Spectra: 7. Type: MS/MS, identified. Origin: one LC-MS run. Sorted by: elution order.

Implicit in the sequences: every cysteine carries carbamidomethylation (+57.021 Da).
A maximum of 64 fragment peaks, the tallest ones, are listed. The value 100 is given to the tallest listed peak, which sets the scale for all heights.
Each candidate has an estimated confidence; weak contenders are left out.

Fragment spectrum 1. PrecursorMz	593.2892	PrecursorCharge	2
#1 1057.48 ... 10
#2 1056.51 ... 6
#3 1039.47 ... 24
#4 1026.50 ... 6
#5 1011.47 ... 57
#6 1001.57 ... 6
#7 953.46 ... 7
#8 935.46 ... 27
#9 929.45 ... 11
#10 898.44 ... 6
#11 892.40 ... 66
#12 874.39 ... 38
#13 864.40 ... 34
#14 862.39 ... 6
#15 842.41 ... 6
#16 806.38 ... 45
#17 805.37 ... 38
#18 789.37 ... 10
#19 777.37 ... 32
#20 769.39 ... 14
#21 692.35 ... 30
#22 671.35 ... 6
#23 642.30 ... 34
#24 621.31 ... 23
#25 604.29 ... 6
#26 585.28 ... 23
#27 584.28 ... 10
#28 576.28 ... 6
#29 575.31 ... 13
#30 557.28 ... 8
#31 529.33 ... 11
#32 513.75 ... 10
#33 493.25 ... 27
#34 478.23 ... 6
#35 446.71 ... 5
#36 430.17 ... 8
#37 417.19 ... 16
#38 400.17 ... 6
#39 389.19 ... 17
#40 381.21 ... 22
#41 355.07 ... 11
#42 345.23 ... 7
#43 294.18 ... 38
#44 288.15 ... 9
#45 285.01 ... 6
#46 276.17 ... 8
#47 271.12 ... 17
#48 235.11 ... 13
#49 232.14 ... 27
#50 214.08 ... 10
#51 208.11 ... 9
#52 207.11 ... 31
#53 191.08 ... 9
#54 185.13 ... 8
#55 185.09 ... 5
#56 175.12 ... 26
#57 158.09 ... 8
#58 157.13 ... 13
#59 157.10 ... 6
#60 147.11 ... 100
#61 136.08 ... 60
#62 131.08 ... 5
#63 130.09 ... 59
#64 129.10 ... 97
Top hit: MREPAGYSFK (confidence 0.99)
Modified residues: none; Backbone bonds with an ion: 7 of 9; Order not fixed by the main ion series: M1-R2, P4-A5
Peak labels:
#1 1057.48 ... 10 ?
#2 1056.51 ... 6 ?
#3 1039.47 ... 24 b9
#4 1026.50 ... 6 ?
#5 1011.47 ... 57 a9
#6 1001.57 ... 6 ?
#7 953.46 ... 7 ?
#8 935.46 ... 27 ?
#9 929.45 ... 11 ?
#10 898.44 ... 6 ?
#11 892.40 ... 66 b8
#12 874.39 ... 38 b8-H2O
#13 864.40 ... 34 a8
#14 862.39 ... 6 ?
#15 842.41 ... 6 ?
#16 806.38 ... 45 ?
#17 805.37 ... 38 b7
#18 789.37 ... 10 ?
#19 777.37 ... 32 a7
#20 769.39 ... 14 y7
#21 692.35 ... 30 ?
#22 671.35 ... 6 ?
#23 642.30 ... 34 b6
#24 621.31 ... 23 ?
#25 604.29 ... 6 ?
#26 585.28 ... 23 b5
#27 584.28 ... 10 parent-H2O++
#28 576.28 ... 6 ?
#29 575.31 ... 13 ?
#30 557.28 ... 8 a5
#31 529.33 ... 11 ?
#32 513.75 ... 10 ?
#33 493.25 ... 27 ?
#34 478.23 ... 6 ?
#35 446.71 ... 5 b8++
#36 430.17 ... 8 ?
#37 417.19 ... 16 b3
#38 400.17 ... 6 b3-NH3
#39 389.19 ... 17 ?
#40 381.21 ... 22 y3
#41 355.07 ... 11 ?
#42 345.23 ... 7 ?
#43 294.18 ... 38 y2
#44 288.15 ... 9 b2
#45 285.01 ... 6 ?
#46 276.17 ... 8 y2-H2O
#47 271.12 ... 17 b2-NH3
#48 235.11 ... 13 internal SF
#49 232.14 ... 27 ?
#50 214.08 ... 10 ?
#51 208.11 ... 9 ?
#52 207.11 ... 31 internal SF-CO
#53 191.08 ... 9 ?
#54 185.13 ... 8 ?
#55 185.09 ... 5 ?
#56 175.12 ... 26 ?
#57 158.09 ... 8 ?
#58 157.13 ... 13 ?
#59 157.10 ... 6 ?
#60 147.11 ... 100 y1
#61 136.08 ... 60 imm Y
#62 131.08 ... 5 ?
#63 130.09 ... 59 y1-NH3
#64 129.10 ... 97 y1-H2O

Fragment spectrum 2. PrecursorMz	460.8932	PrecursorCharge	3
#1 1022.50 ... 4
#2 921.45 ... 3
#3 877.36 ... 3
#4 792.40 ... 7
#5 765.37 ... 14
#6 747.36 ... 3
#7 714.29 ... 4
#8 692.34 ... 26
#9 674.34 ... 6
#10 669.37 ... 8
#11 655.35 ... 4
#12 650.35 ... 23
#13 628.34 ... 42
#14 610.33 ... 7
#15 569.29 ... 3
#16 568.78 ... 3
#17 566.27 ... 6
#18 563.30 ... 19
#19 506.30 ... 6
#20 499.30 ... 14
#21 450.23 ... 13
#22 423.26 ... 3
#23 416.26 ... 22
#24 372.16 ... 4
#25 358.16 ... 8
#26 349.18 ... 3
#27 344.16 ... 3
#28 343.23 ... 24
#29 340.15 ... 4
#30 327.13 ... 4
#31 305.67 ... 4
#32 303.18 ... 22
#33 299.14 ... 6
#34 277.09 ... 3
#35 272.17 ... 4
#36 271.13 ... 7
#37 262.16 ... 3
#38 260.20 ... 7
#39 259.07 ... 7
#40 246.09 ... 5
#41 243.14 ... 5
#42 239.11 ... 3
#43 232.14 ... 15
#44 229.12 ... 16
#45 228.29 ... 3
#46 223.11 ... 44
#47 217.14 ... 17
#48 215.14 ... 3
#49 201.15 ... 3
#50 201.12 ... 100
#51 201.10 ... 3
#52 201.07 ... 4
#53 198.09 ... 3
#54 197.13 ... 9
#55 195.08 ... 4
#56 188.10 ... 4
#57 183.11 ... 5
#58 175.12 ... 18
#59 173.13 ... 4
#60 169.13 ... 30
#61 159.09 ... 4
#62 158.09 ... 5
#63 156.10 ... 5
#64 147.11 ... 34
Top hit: IMNTEHTMYLK (confidence 0.90)
Modified residues: none; Backbone bonds with an ion: 8 of 10; Order not fixed by the main ion series: I1-M2, T7-M8
Peak labels:
#1 1022.50 ... 4 y8
#2 921.45 ... 3 y7
#3 877.36 ... 3 ?
#4 792.40 ... 7 y6
#5 765.37 ... 14 ?
#6 747.36 ... 3 ?
#7 714.29 ... 4 ?
#8 692.34 ... 26 ?
#9 674.34 ... 6 ?
#10 669.37 ... 8 ?
#11 655.35 ... 4 y5
#12 650.35 ... 23 ?
#13 628.34 ... 42 ?
#14 610.33 ... 7 ?
#15 569.29 ... 3 ?
#16 568.78 ... 3 y9++
#17 566.27 ... 6 ?
#18 563.30 ... 19 ?
#19 506.30 ... 6 ?
#20 499.30 ... 14 ?
#21 450.23 ... 13 ?
#22 423.26 ... 3 y3
#23 416.26 ... 22 ?
#24 372.16 ... 4 ?
#25 358.16 ... 8 ?
#26 349.18 ... 3 ?
#27 344.16 ... 3 ?
#28 343.23 ... 24 ?
#29 340.15 ... 4 ?
#30 327.13 ... 4 ?
#31 305.67 ... 4 ?
#32 303.18 ... 22 ?
#33 299.14 ... 6 ?
#34 277.09 ... 3 ?
#35 272.17 ... 4 ?
#36 271.13 ... 7 ?
#37 262.16 ... 3 ?
#38 260.20 ... 7 y2
#39 259.07 ... 7 ?
#40 246.09 ... 5 ?
#41 243.14 ... 5 ?
#42 239.11 ... 3 ?
#43 232.14 ... 15 ?
#44 229.12 ... 16 ?
#45 228.29 ... 3 ?
#46 223.11 ... 44 ?
#47 217.14 ... 17 a2
#48 215.14 ... 3 ?
#49 201.15 ... 3 ?
#50 201.12 ... 100 ?
#51 201.10 ... 3 ?
#52 201.07 ... 4 ?
#53 198.09 ... 3 ?
#54 197.13 ... 9 ?
#55 195.08 ... 4 ?
#56 188.10 ... 4 ?
#57 183.11 ... 5 ?
#58 175.12 ... 18 ?
#59 173.13 ... 4 ?
#60 169.13 ... 30 ?
#61 159.09 ... 4 ?
#62 158.09 ... 5 ?
#63 156.10 ... 5 ?
#64 147.11 ... 34 y1
Probably mixed in: DIEM(+15.99)LAGR, charge 2, m/z 460.73; its peaks: y1 175.12, b2 229.12, y2 232.14, y3 303.18, b3 358.16, y4 416.26, y5 563.30, y6 692.34

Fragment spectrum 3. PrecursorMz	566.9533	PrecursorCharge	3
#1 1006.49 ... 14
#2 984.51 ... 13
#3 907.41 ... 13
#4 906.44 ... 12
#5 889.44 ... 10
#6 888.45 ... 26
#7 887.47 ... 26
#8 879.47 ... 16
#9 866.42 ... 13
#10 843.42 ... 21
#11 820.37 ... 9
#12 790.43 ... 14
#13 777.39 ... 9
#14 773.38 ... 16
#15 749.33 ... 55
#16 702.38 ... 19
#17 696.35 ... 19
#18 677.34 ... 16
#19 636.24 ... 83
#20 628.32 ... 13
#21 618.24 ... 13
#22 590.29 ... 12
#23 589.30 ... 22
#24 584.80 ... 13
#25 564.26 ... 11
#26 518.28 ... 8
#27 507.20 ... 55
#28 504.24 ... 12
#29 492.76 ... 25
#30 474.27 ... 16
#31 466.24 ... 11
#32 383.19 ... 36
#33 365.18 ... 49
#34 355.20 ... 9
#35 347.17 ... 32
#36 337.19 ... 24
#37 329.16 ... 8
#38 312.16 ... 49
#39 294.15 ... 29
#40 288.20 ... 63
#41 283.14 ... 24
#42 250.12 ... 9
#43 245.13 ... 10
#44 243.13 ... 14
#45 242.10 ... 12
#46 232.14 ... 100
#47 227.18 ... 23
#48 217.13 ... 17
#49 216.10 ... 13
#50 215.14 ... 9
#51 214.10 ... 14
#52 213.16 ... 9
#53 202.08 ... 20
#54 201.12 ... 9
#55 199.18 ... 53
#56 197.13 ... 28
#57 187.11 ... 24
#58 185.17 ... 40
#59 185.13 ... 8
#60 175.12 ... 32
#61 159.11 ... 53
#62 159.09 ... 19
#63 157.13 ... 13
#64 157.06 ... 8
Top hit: SVAWSPSGHLLATCGR (confidence 0.99)
Modified residues: only the fixed ones; Backbone bonds with an ion: 9 of 15; Species: Bombyx mori; Order not fixed by the main ion series: S1-V2, A3-S5, G8-H9, A12-C14
Peak labels:
#1 1006.49 ... 14 ?
#2 984.51 ... 13 y9
#3 907.41 ... 13 ?
#4 906.44 ... 12 ?
#5 889.44 ... 10 ?
#6 888.45 ... 26 ?
#7 887.47 ... 26 ?
#8 879.47 ... 16 ?
#9 866.42 ... 13 ?
#10 843.42 ... 21 ?
#11 820.37 ... 9 ?
#12 790.43 ... 14 y7
#13 777.39 ... 9 ?
#14 773.38 ... 16 ?
#15 749.33 ... 55 ?
#16 702.38 ... 19 ?
#17 696.35 ... 19 ?
#18 677.34 ... 16 y6
#19 636.24 ... 83 ?
#20 628.32 ... 13 b6
#21 618.24 ... 13 ?
#22 590.29 ... 12 ?
#23 589.30 ... 22 ?
#24 584.80 ... 13 y11++
#25 564.26 ... 11 y5
#26 518.28 ... 8 ?
#27 507.20 ... 55 ?
#28 504.24 ... 12 ?
#29 492.76 ... 25 y9++
#30 474.27 ... 16 ?
#31 466.24 ... 11 ?
#32 383.19 ... 36 ?
#33 365.18 ... 49 ?
#34 355.20 ... 9 ?
#35 347.17 ... 32 ?
#36 337.19 ... 24 ?
#37 329.16 ... 8 ?
#38 312.16 ... 49 ?
#39 294.15 ... 29 ?
#40 288.20 ... 63 ?
#41 283.14 ... 24 ?
#42 250.12 ... 9 ?
#43 245.13 ... 10 ?
#44 243.13 ... 14 ?
#45 242.10 ... 12 ?
#46 232.14 ... 100 y2
#47 227.18 ... 23 ?
#48 217.13 ... 17 ?
#49 216.10 ... 13 ?
#50 215.14 ... 9 ?
#51 214.10 ... 14 ?
#52 213.16 ... 9 ?
#53 202.08 ... 20 ?
#54 201.12 ... 9 ?
#55 199.18 ... 53 ?
#56 197.13 ... 28 ?
#57 187.11 ... 24 b2
#58 185.17 ... 40 ?
#59 185.13 ... 8 ?
#60 175.12 ... 32 y1
#61 159.11 ... 53 a2
#62 159.09 ... 19 imm W
#63 157.13 ... 13 ?
#64 157.06 ... 8 ?

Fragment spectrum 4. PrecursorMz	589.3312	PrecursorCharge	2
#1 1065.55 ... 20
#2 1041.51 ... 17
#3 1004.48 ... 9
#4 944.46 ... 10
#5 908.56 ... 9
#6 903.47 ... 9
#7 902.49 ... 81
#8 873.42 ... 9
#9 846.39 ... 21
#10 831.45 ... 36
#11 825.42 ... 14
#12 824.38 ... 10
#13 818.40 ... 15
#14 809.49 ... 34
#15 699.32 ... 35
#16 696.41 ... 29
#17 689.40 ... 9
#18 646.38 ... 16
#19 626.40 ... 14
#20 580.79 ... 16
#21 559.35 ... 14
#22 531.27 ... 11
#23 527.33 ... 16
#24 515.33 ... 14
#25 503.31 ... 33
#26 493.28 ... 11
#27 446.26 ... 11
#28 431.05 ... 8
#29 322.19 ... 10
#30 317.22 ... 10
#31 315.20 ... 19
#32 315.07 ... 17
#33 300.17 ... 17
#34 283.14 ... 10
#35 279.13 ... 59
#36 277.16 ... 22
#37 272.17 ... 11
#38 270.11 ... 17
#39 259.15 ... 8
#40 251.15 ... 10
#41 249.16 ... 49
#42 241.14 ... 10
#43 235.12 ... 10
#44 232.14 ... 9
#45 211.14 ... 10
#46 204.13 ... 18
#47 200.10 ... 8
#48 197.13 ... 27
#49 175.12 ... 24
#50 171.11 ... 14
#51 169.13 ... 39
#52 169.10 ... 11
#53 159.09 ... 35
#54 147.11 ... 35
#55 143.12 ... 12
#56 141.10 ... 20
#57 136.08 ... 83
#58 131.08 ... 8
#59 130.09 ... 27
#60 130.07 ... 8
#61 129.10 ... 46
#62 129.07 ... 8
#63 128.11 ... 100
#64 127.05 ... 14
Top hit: GDPVLHIELGK (confidence 0.99)
Modified residues: none; Backbone bonds with an ion: 9 of 10; Species: Bombyx mori; Order not fixed by the main ion series: G1-D2
Peak labels:
#1 1065.55 ... 20 ?
#2 1041.51 ... 17 ?
#3 1004.48 ... 9 ?
#4 944.46 ... 10 ?
#5 908.56 ... 9 y8
#6 903.47 ... 9 ?
#7 902.49 ... 81 ?
#8 873.42 ... 9 ?
#9 846.39 ... 21 ?
#10 831.45 ... 36 ?
#11 825.42 ... 14 ?
#12 824.38 ... 10 ?
#13 818.40 ... 15 ?
#14 809.49 ... 34 y7
#15 699.32 ... 35 ?
#16 696.41 ... 29 y6
#17 689.40 ... 9 ?
#18 646.38 ... 16 ?
#19 626.40 ... 14 ?
#20 580.79 ... 16 ?
#21 559.35 ... 14 y5
#22 531.27 ... 11 ?
#23 527.33 ... 16 ?
#24 515.33 ... 14 ?
#25 503.31 ... 33 y9++
#26 493.28 ... 11 ?
#27 446.26 ... 11 y4
#28 431.05 ... 8 ?
#29 322.19 ... 10 ?
#30 317.22 ... 10 y3
#31 315.20 ... 19 ?
#32 315.07 ... 17 ?
#33 300.17 ... 17 ?
#34 283.14 ... 10 ?
#35 279.13 ... 59 ?
#36 277.16 ... 22 ?
#37 272.17 ... 11 ?
#38 270.11 ... 17 b3
#39 259.15 ... 8 ?
#40 251.15 ... 10 ?
#41 249.16 ... 49 ?
#42 241.14 ... 10 ?
#43 235.12 ... 10 ?
#44 232.14 ... 9 ?
#45 211.14 ... 10 ?
#46 204.13 ... 18 y2
#47 200.10 ... 8 ?
#48 197.13 ... 27 ?
#49 175.12 ... 24 ?
#50 171.11 ... 14 ?
#51 169.13 ... 39 ?
#52 169.10 ... 11 ?
#53 159.09 ... 35 ?
#54 147.11 ... 35 y1
#55 143.12 ... 12 ?
#56 141.10 ... 20 ?
#57 136.08 ... 83 ?
#58 131.08 ... 8 ?
#59 130.09 ... 27 y1-NH3
#60 130.07 ... 8 ?
#61 129.10 ... 46 y1-H2O
#62 129.07 ... 8 ?
#63 128.11 ... 100 ?
#64 127.05 ... 14 ?

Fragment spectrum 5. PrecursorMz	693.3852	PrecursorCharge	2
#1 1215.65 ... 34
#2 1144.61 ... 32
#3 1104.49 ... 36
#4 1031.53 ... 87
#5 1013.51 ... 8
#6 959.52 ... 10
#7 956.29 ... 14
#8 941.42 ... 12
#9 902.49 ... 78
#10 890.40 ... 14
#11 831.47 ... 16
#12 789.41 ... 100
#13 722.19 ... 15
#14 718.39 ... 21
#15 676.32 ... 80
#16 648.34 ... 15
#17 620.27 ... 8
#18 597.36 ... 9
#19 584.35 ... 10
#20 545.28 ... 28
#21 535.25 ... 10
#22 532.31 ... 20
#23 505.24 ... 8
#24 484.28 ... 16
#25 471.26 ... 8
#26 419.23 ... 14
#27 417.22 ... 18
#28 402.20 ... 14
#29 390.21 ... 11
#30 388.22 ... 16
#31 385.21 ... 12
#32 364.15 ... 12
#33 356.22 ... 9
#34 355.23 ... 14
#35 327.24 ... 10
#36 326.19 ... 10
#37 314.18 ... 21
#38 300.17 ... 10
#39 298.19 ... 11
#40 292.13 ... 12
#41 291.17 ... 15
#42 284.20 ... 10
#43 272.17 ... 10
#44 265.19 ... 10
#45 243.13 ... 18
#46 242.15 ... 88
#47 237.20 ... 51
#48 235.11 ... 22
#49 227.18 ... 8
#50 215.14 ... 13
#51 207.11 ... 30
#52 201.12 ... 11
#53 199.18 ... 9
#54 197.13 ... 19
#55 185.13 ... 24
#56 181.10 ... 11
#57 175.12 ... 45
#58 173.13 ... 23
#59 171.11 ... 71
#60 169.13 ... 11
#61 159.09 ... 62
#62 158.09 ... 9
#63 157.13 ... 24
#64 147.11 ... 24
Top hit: AVALEILMQNQR (confidence 0.99)
Modified residues: none; Backbone bonds with an ion: 9 of 11; Species: Bombyx mori; Order not fixed by the main ion series: A1-V2, N10-Q11
Peak labels:
#1 1215.65 ... 34 y10
#2 1144.61 ... 32 y9
#3 1104.49 ... 36 ?
#4 1031.53 ... 87 y8
#5 1013.51 ... 8 ?
#6 959.52 ... 10 ?
#7 956.29 ... 14 ?
#8 941.42 ... 12 ?
#9 902.49 ... 78 y7
#10 890.40 ... 14 ?
#11 831.47 ... 16 ?
#12 789.41 ... 100 y6
#13 722.19 ... 15 ?
#14 718.39 ... 21 ?
#15 676.32 ... 80 y5
#16 648.34 ... 15 ?
#17 620.27 ... 8 ?
#18 597.36 ... 9 b6
#19 584.35 ... 10 ?
#20 545.28 ... 28 y4
#21 535.25 ... 10 ?
#22 532.31 ... 20 ?
#23 505.24 ... 8 ?
#24 484.28 ... 16 b5
#25 471.26 ... 8 ?
#26 419.23 ... 14 ?
#27 417.22 ... 18 y3
#28 402.20 ... 14 ?
#29 390.21 ... 11 ?
#30 388.22 ... 16 ?
#31 385.21 ... 12 ?
#32 364.15 ... 12 ?
#33 356.22 ... 9 ?
#34 355.23 ... 14 b4
#35 327.24 ... 10 a4
#36 326.19 ... 10 ?
#37 314.18 ... 21 ?
#38 300.17 ... 10 ?
#39 298.19 ... 11 ?
#40 292.13 ... 12 ?
#41 291.17 ... 15 ?
#42 284.20 ... 10 internal VAL
#43 272.17 ... 10 ?
#44 265.19 ... 10 ?
#45 243.13 ... 18 ?
#46 242.15 ... 88 b3
#47 237.20 ... 51 ?
#48 235.11 ... 22 ?
#49 227.18 ... 8 internal IL
#50 215.14 ... 13 ?
#51 207.11 ... 30 ?
#52 201.12 ... 11 ?
#53 199.18 ... 9 internal IL-CO
#54 197.13 ... 19 ?
#55 185.13 ... 24 internal AL
#56 181.10 ... 11 ?
#57 175.12 ... 45 y1
#58 173.13 ... 23 ?
#59 171.11 ... 71 b2
#60 169.13 ... 11 ?
#61 159.09 ... 62 ?
#62 158.09 ... 9 y1-NH3
#63 157.13 ... 24 internal AL-CO
#64 147.11 ... 24 ?

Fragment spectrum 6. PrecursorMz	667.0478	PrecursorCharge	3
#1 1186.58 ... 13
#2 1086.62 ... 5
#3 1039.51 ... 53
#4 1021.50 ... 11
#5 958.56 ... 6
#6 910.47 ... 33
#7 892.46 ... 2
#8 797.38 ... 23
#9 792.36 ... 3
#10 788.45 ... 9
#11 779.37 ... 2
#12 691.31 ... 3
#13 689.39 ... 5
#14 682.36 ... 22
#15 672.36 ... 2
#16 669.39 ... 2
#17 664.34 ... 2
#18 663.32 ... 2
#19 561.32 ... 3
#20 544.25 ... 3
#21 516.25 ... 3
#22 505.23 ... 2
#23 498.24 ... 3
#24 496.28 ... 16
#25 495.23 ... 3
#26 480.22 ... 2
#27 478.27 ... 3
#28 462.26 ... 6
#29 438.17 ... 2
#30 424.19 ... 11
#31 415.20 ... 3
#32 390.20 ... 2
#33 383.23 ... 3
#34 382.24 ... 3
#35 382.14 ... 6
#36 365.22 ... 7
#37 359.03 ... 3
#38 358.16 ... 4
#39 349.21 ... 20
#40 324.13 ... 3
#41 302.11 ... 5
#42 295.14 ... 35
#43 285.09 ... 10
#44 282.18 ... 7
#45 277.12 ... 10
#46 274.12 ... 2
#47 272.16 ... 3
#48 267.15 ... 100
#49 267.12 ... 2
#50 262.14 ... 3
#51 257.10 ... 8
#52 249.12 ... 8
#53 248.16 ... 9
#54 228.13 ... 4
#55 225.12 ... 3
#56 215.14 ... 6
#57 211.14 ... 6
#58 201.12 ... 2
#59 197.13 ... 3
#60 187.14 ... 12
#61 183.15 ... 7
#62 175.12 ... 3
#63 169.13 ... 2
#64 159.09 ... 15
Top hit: TIGVLGAGLMGAGIVQVSIDK (confidence 0.90)
Modified residues: none; Backbone bonds with an ion: 10 of 20; Species: Bombyx mori; Order not fixed by the main ion series: T1-I2, V4-G8, L9-M10, G11-A12, G13-I14, S18-I19, D20-K21
Peak labels:
#1 1186.58 ... 13 ?
#2 1086.62 ... 5 y11
#3 1039.51 ... 53 ?
#4 1021.50 ... 11 ?
#5 958.56 ... 6 y9
#6 910.47 ... 33 ?
#7 892.46 ... 2 ?
#8 797.38 ... 23 ?
#9 792.36 ... 3 ?
#10 788.45 ... 9 y7
#11 779.37 ... 2 ?
#12 691.31 ... 3 ?
#13 689.39 ... 5 y6
#14 682.36 ... 22 ?
#15 672.36 ... 2 y6-NH3
#16 669.39 ... 2 b8
#17 664.34 ... 2 ?
#18 663.32 ... 2 ?
#19 561.32 ... 3 y5
#20 544.25 ... 3 ?
#21 516.25 ... 3 ?
#22 505.23 ... 2 ?
#23 498.24 ... 3 ?
#24 496.28 ... 16 ?
#25 495.23 ... 3 ?
#26 480.22 ... 2 ?
#27 478.27 ... 3 ?
#28 462.26 ... 6 y4
#29 438.17 ... 2 ?
#30 424.19 ... 11 ?
#31 415.20 ... 3 ?
#32 390.20 ... 2 ?
#33 383.23 ... 3 ?
#34 382.24 ... 3 ?
#35 382.14 ... 6 ?
#36 365.22 ... 7 ?
#37 359.03 ... 3 ?
#38 358.16 ... 4 ?
#39 349.21 ... 20 ?
#40 324.13 ... 3 ?
#41 302.11 ... 5 ?
#42 295.14 ... 35 ?
#43 285.09 ... 10 ?
#44 282.18 ... 7 ?
#45 277.12 ... 10 ?
#46 274.12 ... 2 ?
#47 272.16 ... 3 b3
#48 267.15 ... 100 ?
#49 267.12 ... 2 ?
#50 262.14 ... 3 y2
#51 257.10 ... 8 ?
#52 249.12 ... 8 ?
#53 248.16 ... 9 ?
#54 228.13 ... 4 ?
#55 225.12 ... 3 ?
#56 215.14 ... 6 b2
#57 211.14 ... 6 ?
#58 201.12 ... 2 ?
#59 197.13 ... 3 b2-H2O
#60 187.14 ... 12 a2
#61 183.15 ... 7 ?
#62 175.12 ... 3 ?
#63 169.13 ... 2 ?
#64 159.09 ... 15 ?
Probably mixed in: FFELDWFTTK, charge 2, m/z 667.33; its peaks: y2 248.16, b2 295.14, y3 349.21, b3 424.19, y4 496.28, y5 682.36, y6 797.38, y7 910.47, y8 1039.51, y9 1186.58

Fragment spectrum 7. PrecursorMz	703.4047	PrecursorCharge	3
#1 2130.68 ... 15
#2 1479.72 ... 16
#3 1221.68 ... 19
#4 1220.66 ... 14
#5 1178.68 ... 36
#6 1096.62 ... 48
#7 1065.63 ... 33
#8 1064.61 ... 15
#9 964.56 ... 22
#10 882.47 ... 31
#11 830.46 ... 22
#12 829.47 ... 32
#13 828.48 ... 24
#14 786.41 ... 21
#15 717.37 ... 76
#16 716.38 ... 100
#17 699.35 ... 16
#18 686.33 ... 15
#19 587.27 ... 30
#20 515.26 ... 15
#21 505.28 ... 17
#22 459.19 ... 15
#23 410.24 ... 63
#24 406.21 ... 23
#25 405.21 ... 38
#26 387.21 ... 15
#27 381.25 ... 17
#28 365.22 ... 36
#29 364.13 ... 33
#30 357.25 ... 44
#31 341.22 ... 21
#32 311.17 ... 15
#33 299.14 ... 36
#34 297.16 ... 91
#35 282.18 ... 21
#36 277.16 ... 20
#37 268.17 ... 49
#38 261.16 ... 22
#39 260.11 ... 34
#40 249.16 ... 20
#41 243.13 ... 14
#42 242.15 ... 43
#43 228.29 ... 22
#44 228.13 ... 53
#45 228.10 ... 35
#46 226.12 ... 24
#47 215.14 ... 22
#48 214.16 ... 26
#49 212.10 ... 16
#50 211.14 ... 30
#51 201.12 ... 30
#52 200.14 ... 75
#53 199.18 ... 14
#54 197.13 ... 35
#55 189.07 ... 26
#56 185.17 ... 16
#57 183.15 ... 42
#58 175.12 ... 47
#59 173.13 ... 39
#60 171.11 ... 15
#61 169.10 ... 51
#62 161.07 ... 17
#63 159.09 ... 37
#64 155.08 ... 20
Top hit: GMAALALTGLLPAVLPNVCVK (confidence 0.90)
Modified residues: only the fixed ones; Backbone bonds with an ion: 9 of 20; Order not fixed by the main ion series: G1-M2, A4-A6, L7-G9, P12-V14, P16-N17, C19-K21
Peak labels:
#1 2130.68 ... 15 ?
#2 1479.72 ... 16 ?
#3 1221.68 ... 19 ?
#4 1220.66 ... 14 ?
#5 1178.68 ... 36 ?
#6 1096.62 ... 48 y10
#7 1065.63 ... 33 ?
#8 1064.61 ... 15 ?
#9 964.56 ... 22 ?
#10 882.47 ... 31 ?
#11 830.46 ... 22 ?
#12 829.47 ... 32 y7
#13 828.48 ... 24 ?
#14 786.41 ... 21 b9
#15 717.37 ... 76 ?
#16 716.38 ... 100 y6
#17 699.35 ... 16 y6-NH3
#18 686.33 ... 15 ?
#19 587.27 ... 30 ?
#20 515.26 ... 15 b6
#21 505.28 ... 17 y4
#22 459.19 ... 15 ?
#23 410.24 ... 63 ?
#24 406.21 ... 23 y3
#25 405.21 ... 38 ?
#26 387.21 ... 15 ?
#27 381.25 ... 17 ?
#28 365.22 ... 36 ?
#29 364.13 ... 33 ?
#30 357.25 ... 44 ?
#31 341.22 ... 21 ?
#32 311.17 ... 15 ?
#33 299.14 ... 36 ?
#34 297.16 ... 91 ?
#35 282.18 ... 21 ?
#36 277.16 ... 20 ?
#37 268.17 ... 49 ?
#38 261.16 ... 22 ?
#39 260.11 ... 34 b3
#40 249.16 ... 20 ?
#41 243.13 ... 14 ?
#42 242.15 ... 43 ?
#43 228.29 ... 22 ?
#44 228.13 ... 53 ?
#45 228.10 ... 35 ?
#46 226.12 ... 24 ?
#47 215.14 ... 22 ?
#48 214.16 ... 26 ?
#49 212.10 ... 16 ?
#50 211.14 ... 30 ?
#51 201.12 ... 30 ?
#52 200.14 ... 75 ?
#53 199.18 ... 14 ?
#54 197.13 ... 35 ?
#55 189.07 ... 26 b2
#56 185.17 ... 16 ?
#57 183.15 ... 42 ?
#58 175.12 ... 47 ?
#59 173.13 ... 39 ?
#60 171.11 ... 15 ?
#61 169.10 ... 51 ?
#62 161.07 ... 17 a2
#63 159.09 ... 37 ?
#64 155.08 ... 20 ?

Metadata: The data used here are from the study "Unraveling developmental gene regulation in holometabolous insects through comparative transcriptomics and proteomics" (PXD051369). Sample from Bombyx mori. Recorded for this sample: material: whole animal; time: egg, freshly laid (white); stage: egg. The peptides come from proteins digested with trypsin. Fragmentation by HCD; spectra measured on Orbitrap Exploris 480.